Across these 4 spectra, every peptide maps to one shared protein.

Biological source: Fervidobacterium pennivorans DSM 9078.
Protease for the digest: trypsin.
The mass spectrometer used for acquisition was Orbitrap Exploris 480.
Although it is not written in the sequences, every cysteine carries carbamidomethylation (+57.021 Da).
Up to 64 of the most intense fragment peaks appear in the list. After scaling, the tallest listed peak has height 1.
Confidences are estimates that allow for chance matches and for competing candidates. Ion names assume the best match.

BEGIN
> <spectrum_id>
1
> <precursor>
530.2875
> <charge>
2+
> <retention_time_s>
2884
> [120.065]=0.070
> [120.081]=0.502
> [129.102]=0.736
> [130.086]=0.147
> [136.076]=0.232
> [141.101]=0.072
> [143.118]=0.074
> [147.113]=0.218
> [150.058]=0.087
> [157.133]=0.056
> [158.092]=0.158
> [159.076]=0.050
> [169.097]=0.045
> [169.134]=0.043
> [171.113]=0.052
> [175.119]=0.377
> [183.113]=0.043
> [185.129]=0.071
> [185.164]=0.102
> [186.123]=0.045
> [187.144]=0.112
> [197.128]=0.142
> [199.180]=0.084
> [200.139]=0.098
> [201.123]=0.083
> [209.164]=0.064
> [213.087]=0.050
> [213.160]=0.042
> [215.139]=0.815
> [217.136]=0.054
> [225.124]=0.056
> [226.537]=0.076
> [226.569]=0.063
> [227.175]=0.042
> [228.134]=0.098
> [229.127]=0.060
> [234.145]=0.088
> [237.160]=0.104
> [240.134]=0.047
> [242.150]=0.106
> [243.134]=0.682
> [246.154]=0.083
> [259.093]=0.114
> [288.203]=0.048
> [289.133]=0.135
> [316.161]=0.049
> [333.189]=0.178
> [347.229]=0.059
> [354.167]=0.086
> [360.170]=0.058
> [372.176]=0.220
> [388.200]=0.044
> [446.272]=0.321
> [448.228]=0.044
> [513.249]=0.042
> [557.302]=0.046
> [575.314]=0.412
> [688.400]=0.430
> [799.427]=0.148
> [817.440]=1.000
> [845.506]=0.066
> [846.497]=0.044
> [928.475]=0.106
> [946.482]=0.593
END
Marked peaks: y1 (175.119), y2 (246.154), y3 (333.189), y4 (446.272), y5 (575.314), y6 (688.400), y7 (817.440), y8 (946.482), b2 (243.134), b3 (372.176), y1-NH3 (158.092), y2-NH3 (229.127), y3-NH3 (316.161), y5-H2O (557.302), y7-H2O (799.427), y8-H2O (928.475), b2-H2O (225.124), b3-H2O (354.167), a2 (215.139), internal SA (159.076), internal LS-H2O (183.113), internal LS (201.123), internal EE (259.093)
Peptide matches:
1. IEELELSAR (0.99)

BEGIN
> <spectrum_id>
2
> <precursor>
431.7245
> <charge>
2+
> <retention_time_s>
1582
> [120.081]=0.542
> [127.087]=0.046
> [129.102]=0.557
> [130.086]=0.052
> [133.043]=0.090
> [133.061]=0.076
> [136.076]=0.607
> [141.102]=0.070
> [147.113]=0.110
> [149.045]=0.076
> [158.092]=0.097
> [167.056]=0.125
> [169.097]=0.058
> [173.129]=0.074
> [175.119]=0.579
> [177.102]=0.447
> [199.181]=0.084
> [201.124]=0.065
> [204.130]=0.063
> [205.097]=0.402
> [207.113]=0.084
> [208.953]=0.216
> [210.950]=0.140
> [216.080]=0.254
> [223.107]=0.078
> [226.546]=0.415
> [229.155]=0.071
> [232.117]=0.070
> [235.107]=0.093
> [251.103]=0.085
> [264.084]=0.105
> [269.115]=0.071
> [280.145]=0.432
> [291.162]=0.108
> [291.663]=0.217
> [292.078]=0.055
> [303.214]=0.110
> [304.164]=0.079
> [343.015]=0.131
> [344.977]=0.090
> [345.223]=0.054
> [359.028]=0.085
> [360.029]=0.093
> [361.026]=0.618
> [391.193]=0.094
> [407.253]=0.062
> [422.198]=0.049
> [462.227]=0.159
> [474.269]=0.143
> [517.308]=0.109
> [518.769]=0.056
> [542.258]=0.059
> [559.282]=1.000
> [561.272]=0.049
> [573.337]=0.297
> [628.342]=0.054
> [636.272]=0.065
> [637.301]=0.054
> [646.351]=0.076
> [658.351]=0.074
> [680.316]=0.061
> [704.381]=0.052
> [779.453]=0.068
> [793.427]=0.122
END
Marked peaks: y1 (175.119), y3 (391.193), y4 (462.227), y5++ (280.145), y6 (658.351), b2 (205.097), b3 (304.164), b6 (559.282), y1-NH3 (158.092), y4-NH3++ (223.107), y5-NH3 (542.258), a2 (177.102), immonium F (120.081)
Peptide matches:
1. GFVPASER (0.99)

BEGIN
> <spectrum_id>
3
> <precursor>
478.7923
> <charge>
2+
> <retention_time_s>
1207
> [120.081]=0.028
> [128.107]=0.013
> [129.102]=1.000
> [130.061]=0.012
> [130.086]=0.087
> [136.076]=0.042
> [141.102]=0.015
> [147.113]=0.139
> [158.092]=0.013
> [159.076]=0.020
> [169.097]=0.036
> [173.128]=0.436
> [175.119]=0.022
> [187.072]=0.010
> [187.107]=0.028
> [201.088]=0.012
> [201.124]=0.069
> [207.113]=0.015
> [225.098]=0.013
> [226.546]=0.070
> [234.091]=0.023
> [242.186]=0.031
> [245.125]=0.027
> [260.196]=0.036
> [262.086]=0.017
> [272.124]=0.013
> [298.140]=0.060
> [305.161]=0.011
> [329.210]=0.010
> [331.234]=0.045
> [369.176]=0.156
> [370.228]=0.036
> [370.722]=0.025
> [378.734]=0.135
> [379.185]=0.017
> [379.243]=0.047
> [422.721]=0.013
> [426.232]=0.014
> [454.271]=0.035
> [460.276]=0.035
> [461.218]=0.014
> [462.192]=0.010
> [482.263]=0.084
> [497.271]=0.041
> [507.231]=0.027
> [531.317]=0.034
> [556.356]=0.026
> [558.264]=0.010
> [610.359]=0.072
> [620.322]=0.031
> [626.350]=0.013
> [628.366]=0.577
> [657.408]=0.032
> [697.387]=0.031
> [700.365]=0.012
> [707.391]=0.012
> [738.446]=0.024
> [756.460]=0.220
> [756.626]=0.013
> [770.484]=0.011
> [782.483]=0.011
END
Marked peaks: y1 (147.113), y2 (260.196), y3 (331.234), y4 (460.276), y5 (531.317), y6 (628.366), y7 (756.460), y7++ (378.734), b2 (201.124), b6 (626.350), b7 (697.387), y1-H2O (129.102), y1-NH3 (130.086), y2-H2O (242.186), y6-H2O (610.359), y7-H2O (738.446), a2 (173.128), internal PA-CO (141.102), internal PA (169.097), internal AE (201.088), internal AEA (272.124), internal PAE (298.140), internal PAEA (369.176), internal KPAE (426.232), internal PAEAL (482.263)
Peptide matches:
1. SIKPAEALK (0.99)

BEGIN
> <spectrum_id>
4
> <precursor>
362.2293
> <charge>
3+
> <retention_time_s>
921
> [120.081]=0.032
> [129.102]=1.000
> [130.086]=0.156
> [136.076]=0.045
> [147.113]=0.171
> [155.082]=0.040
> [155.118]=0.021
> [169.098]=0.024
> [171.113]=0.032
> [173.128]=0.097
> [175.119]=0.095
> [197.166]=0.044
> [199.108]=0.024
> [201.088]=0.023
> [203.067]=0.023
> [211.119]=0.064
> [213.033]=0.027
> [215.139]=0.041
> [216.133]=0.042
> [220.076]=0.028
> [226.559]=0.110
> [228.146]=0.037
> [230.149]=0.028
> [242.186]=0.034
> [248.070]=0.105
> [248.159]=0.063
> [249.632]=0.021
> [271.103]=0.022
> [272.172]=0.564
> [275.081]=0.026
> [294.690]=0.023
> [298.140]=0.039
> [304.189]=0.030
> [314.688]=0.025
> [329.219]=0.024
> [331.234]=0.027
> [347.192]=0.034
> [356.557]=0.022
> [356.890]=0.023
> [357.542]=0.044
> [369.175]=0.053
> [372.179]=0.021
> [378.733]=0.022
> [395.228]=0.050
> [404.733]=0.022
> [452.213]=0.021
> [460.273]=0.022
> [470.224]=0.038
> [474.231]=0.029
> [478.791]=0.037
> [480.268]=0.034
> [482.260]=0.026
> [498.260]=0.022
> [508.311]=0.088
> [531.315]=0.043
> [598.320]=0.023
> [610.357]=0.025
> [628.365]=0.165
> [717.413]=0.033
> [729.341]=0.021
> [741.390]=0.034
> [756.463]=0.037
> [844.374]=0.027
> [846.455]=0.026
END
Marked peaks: y1 (147.113), y3 (331.234), y4 (460.273), y5 (531.315), y6 (628.365), y6++ (314.688), y7 (756.463), y7++ (378.733), y9++ (478.791), b2 (216.133), b3 (329.219), y1-H2O (129.102), y1-NH3 (130.086), y2-H2O (242.186), y6-H2O (610.357), b2-NH3 (199.108), b8-NH3++ (404.733), p-NH3+++ (356.557), internal PAE (298.140), internal PAEA (369.175), internal PAEAL (482.260), p-NH3+++ iso1 (356.890)
Peptide matches:
1. KSIKPAEALK (0.99)

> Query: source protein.
DNA-directed RNA polymerase subunit alpha (rpoA, H9UD69).

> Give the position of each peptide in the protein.
GFVPASER (153-160), KSIKPAEALK (207-216), SIKPAEALK (208-216), IEELELSAR (265-273).

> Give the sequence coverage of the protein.
Of 328 residues, they cover 27 (8%).